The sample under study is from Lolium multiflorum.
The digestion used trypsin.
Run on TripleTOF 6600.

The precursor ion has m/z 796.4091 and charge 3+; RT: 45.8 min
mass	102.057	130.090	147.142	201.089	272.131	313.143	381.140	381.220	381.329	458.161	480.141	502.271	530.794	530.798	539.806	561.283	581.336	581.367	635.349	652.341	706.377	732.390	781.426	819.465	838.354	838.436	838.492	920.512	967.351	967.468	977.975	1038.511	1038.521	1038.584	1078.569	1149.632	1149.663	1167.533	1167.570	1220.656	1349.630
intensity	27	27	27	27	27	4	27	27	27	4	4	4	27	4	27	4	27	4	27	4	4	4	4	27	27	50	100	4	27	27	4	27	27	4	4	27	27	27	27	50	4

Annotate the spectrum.
381.220	y3 +FSK
581.336	y5 +TV
652.341	y6 +A
781.426	y7 +E
838.436	y8 +G
967.468	y9 +E
1038.511	y10 +A
1167.570	y11 +E
635.349	b6
706.377	b7 +A
819.465	b8 +L
920.512	b9 +T
1078.569	b11 +TG
539.806	b11(2+)
1149.632	b12 +A
1220.656	b13 +A
130.090	y1-NH3
1349.630	y14-NH3
502.271	b10-H2O(2+)
530.794	b11-H2O(2+)
201.089	internal AE
102.057	imm. E

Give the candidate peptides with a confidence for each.
AVLVDHALTTGAAEAEGEATVFSK (prob. 99%)

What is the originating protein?
Phenylalanine ammonia-lyase (QYE76_023789, A0AAD8VSM0), residues 583 to 606.